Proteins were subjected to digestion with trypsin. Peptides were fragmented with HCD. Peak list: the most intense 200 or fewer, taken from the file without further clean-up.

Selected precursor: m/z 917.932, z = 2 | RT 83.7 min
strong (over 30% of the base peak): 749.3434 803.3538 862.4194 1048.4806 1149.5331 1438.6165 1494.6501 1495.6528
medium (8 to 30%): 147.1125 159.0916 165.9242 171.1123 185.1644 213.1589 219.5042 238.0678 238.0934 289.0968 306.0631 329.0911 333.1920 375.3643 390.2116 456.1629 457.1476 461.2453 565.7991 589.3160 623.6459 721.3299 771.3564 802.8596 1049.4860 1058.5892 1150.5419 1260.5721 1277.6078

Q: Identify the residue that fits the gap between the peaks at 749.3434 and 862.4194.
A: The spacing comes out at 113.0760. That corresponds to leucine or isoleucine (L/I), residue mass 113.0841.

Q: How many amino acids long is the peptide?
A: Number of residues: 16.

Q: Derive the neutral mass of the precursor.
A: (m/z − 1.00728) × 2 = 1833.849 Da.

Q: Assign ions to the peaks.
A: 147.11 [y1 +K], 333.19 [y2 +W], 390.21 [y3 +G], 461.25 [y4 +A], 589.32 [y5 +Q], 749.34 [y6 +C[+57.0215]], 862.42 [y7 +L], 1048.48 [y9 +GE], 1149.53 [y10 +T], 1277.61 [y11 +Q], 1494.65 [y13 +GC[+57.0215]], 213.16 [b2 +VL], 1260.57 [y11-NH3], 802.86 [y14-H2O++], 803.35 [y14-NH3++], 185.16 [a2], 289.10 [int C[+57.0215]Q], 159.09 [Imm-W], 1049.49 [y9 isotope], 1150.54 [y10 isotope], 1495.65 [y13 isotope]

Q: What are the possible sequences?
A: VLQGC[+57.0215]QTGELC[+57.0215]QAGWK
Est. probability: 99%
Alternatives: none

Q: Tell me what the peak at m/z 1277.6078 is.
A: The peak at m/z 1277.6078 belongs to y11, i.e. the last 11 residues (QTGELCQAGWK), charge 1+.